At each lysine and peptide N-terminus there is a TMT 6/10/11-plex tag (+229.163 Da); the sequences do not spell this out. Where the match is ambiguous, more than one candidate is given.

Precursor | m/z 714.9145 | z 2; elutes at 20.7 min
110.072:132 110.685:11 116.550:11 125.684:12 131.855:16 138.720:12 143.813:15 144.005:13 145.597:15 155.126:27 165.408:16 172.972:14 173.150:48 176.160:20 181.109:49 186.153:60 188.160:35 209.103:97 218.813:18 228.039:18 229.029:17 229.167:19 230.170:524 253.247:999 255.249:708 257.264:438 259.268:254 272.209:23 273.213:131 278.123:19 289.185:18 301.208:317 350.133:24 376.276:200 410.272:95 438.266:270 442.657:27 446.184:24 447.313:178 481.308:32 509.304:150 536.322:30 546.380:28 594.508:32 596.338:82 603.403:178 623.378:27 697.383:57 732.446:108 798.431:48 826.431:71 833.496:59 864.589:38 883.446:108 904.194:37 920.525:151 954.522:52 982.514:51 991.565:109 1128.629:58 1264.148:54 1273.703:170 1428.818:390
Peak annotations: 376.276 y1 +K, 447.313 y2 +A, 546.380 y3 +V, 603.403 y4 +G, 732.446 y5 +E, 833.496 y6 +T, 920.525 y7 +S, 991.565 y8 +A, 1128.629 y9 +H, 301.208 b1 +A, 438.266 b2 +H, 509.304 b3 +A, 596.338 b4 +S, 697.383 b5 +T, 826.431 b6 +E, 883.446 b7 +G, 982.514 b8 +V, 273.213 a1, 410.272 a2, 481.308 a3, 798.431 a6, 954.522 a8, 1428.818 prec, 110.072 H immonium, 230.170 cleaved tag
Ranking:
#1 AHASTEGVAK (prob. 0.99)
PTMs: only the fixed ones
Theoretical neutral mass: 1427.8138 Da
Bonds covered: 9 of 9
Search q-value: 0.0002
Observed mass: 1427.814 Da

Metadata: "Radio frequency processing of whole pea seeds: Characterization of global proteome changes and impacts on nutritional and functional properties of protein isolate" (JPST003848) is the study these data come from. Sample organism: Lathyrus oleraceus subsp. oleraceus. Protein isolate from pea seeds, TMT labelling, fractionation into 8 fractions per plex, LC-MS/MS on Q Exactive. Conditions of this sample: material: seed protein isolate. The peptides result from digestion with trypsin. Instrument used: Q Exactive.